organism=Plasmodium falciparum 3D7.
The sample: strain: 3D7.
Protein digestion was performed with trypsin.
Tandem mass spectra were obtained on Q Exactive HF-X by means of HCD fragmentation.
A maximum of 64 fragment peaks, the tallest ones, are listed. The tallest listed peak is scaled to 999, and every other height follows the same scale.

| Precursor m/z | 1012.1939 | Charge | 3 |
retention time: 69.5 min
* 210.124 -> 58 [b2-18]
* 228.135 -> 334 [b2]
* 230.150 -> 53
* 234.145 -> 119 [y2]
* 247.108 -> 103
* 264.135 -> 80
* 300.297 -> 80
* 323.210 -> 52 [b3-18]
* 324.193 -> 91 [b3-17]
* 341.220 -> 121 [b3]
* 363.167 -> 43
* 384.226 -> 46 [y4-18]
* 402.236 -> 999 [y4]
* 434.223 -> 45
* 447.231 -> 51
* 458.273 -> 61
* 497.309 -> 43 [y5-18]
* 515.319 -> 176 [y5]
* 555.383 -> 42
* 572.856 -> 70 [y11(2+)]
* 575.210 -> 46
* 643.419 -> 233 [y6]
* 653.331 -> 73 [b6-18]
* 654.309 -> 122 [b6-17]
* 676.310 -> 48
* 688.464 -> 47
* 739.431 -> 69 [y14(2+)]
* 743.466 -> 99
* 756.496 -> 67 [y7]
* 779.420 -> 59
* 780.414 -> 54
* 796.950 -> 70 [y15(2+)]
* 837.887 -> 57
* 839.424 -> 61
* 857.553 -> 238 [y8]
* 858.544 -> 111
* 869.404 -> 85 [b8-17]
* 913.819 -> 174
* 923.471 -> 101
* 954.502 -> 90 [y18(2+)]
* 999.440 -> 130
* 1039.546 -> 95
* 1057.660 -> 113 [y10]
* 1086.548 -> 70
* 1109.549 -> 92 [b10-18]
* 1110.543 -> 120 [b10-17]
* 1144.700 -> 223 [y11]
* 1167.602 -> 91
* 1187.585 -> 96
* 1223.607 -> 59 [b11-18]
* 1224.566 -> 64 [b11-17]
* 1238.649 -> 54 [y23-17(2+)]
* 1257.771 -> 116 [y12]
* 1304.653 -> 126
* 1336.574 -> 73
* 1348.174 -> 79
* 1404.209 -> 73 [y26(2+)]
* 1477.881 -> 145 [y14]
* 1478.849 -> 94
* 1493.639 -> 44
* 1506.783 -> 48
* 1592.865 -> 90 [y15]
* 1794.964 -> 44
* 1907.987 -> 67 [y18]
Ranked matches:
1. QVLSNENTQLNSNN(deam)GYLSTVTIKIPASK [probable]
Elemental formula: C130H216N36O47
Calculated mass: 3033.5619 Da
Intensity explained: 65%
Bonds covered: 14 of 27
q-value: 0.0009
From protein: Complement C3 (C3, Q2UVX4)
Protein's organism: Bos taurus